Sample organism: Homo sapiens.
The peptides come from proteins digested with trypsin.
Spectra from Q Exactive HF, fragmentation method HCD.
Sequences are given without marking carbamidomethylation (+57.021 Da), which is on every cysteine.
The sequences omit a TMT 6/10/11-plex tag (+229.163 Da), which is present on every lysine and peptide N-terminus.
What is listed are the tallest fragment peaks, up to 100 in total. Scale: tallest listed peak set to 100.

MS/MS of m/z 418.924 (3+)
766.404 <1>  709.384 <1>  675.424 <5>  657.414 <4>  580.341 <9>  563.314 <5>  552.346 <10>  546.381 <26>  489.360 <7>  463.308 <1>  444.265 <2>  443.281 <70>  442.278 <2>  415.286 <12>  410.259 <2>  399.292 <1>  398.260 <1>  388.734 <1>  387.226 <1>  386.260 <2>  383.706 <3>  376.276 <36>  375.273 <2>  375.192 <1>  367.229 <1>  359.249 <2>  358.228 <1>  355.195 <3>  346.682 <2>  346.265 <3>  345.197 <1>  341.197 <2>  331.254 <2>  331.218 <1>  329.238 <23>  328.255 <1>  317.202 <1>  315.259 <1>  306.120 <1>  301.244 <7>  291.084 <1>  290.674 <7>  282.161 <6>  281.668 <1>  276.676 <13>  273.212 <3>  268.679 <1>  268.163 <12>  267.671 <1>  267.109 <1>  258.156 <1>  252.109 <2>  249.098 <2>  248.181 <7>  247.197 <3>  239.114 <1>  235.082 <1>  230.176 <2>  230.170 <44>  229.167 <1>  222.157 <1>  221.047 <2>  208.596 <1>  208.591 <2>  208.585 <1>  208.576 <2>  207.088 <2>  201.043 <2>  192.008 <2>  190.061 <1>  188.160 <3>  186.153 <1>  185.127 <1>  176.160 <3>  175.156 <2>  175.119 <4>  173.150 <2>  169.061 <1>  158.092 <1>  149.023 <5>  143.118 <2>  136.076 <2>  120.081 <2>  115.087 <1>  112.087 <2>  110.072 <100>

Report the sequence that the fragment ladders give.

Precursor record: m/z 418.924 | charge 3+ | neutral mass 1253.750 Da.

Stepping through the y ions from the C-terminus, beginning from water plus a proton (19.018):
y1 376.276: +357.258 = K(+229.16)
y2 489.360: +113.084 = L/I
y3 546.381: +57.021 = G
y4 675.424: +129.043 = E
Interval from the last y ion to the full peptide (MH+): 579.33 = an unread stretch

b series from the N-terminal end, starting value H+ (1.007):
b1 329.238: +328.231 = V with the terminal +229.16
b2 443.281: +114.043 = N
b3 580.341: +137.060 = H
b4 709.384: +129.043 = E
b5 766.404: +57.020 = G
Remainder from the last b ion to MH+ minus water: 470.34 = a gap that fits K(+229.16) + L/I (order open)

The match is VNHEGIK (calculated mass 1253.750 Da). The ladders do not distinguish L from I.

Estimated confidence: secure, 99%
Peak assignments: 110.072 -> imm(H), 230.170 -> whole tag, 239.114 -> int(HE-CO), 249.098 -> int(HE-H2O), 252.109 -> int(NH), 267.109 -> int(HE), 281.668 -> b3-H2O++, 282.161 -> b3-NH3++, 290.674 -> b3++, 301.244 -> a1+, 329.238 -> b1+, 346.682 -> b4-NH3++, 355.195 -> b4++, 359.249 -> y1-NH3+, 375.192 -> b5-NH3++, 376.276 -> y1+, 383.706 -> b5++, 415.286 -> a2+, 443.281 -> b2+, 489.360 -> y2+, 546.381 -> y3+, 552.346 -> a3+, 563.314 -> b3-NH3+, 580.341 -> b3+, 657.414 -> y4-H2O+, 675.424 -> y4+, 709.384 -> b4+, 766.404 -> b5+